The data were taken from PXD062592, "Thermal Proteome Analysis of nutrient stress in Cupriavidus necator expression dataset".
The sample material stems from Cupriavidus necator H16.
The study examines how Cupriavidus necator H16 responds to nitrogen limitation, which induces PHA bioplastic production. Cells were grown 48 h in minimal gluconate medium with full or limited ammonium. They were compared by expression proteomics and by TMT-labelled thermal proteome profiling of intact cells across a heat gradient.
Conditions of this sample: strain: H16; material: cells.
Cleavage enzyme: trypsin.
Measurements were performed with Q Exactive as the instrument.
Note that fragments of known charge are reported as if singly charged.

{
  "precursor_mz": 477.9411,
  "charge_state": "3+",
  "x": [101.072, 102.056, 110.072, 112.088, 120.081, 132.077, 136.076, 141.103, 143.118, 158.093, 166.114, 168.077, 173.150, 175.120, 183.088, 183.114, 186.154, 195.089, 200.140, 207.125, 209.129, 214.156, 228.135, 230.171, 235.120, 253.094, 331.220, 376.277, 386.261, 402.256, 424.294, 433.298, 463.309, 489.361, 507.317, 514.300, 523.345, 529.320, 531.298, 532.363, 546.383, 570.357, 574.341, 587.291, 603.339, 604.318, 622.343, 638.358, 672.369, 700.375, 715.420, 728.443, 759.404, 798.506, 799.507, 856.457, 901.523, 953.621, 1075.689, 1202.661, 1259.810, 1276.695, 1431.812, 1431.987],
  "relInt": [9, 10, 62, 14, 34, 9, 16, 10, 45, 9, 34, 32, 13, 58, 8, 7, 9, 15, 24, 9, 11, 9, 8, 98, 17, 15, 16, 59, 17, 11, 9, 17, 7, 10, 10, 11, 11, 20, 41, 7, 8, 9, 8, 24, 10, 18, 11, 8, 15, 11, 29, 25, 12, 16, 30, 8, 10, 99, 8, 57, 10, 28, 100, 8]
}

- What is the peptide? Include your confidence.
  {"(tmt)-TAEALLSGERR": "almost certain"}

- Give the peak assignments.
  175.120 is y1; 166.114 is y2++; 604.318 is y5; 901.523 is y8; 331.220 is b1; 402.256 is b2; 531.298 is b3; 715.420 is b5; 158.093 is y1-NH3; 587.291 is y5-NH3; 700.375 is y6-NH3; 1431.812 is precursor; 102.056 is Imm-E; 112.088 is Imm-R-NH3; 230.171 is tag ion